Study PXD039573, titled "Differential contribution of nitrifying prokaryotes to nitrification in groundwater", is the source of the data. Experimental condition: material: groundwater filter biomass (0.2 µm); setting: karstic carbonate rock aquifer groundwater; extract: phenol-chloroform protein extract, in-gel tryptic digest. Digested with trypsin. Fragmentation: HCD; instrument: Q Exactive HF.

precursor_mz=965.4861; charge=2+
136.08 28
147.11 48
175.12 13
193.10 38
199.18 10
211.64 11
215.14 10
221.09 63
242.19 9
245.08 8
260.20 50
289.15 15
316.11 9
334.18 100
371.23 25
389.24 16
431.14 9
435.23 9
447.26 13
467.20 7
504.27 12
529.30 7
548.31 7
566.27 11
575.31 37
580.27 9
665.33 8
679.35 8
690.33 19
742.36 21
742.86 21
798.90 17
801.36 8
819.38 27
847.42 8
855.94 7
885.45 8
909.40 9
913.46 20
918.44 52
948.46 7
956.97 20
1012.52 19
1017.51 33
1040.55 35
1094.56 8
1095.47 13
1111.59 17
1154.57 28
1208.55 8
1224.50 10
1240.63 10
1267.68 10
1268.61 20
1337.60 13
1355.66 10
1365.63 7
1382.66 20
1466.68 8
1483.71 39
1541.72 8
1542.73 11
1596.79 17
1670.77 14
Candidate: GYIITNNHVVEDADELK (0.99)
Modifications: none
Elemental formula: C84H132N22O30
Precursor mass error: +5.0 ppm
Share of listed intensity explained: 82%
Bonds covered: 15 of 16
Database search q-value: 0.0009
Residues the ladder does not order: G1-Y2
Explained peaks:
136.08 28 Imm-Y
147.11 48 y1
175.12 13 ?
193.10 38 a2
199.18 10 ?
211.64 11 ?
215.14 10 internal IT
221.09 63 b2
242.19 9 y2-H2O
245.08 8 internal ED
260.20 50 y2
289.15 15 ?
316.11 9 internal EDA
334.18 100 b3
371.23 25 y3-H2O
389.24 16 y3
431.14 9 internal EDAD
435.23 9 ?
447.26 13 b4
467.20 7 internal TNNH
504.27 12 y4
529.30 7 ?
548.31 7 b5
566.27 11 ?
575.31 37 y5
580.27 9 ?
665.33 8 ?
679.35 8 ?
690.33 19 y6
742.36 21 y13 2+
742.86 21 y13 2+ 13C
798.90 17 y14 2+
801.36 8 y7-H2O
819.38 27 y7
847.42 8 ?
855.94 7 ?
885.45 8 a8
909.40 9 ?
913.46 20 b8
918.44 52 y8
948.46 7 ?
956.97 20 parent-NH3 2+
1012.52 19 b9
1017.51 33 y9
1040.55 35 ?
1094.56 8 b10-NH3
1095.47 13 ?
1111.59 17 b10
1154.57 28 y10
1208.55 8 ?
1224.50 10 ?
1240.63 10 b11
1267.68 10 ?
1268.61 20 y11
1337.60 13 ?
1355.66 10 b12
1365.63 7 y12-NH3
1382.66 20 y12
1466.68 8 y13-NH3
1483.71 39 y13
1541.72 8 b14
1542.73 11 b14 13C
1596.79 17 y14
1670.77 14 b15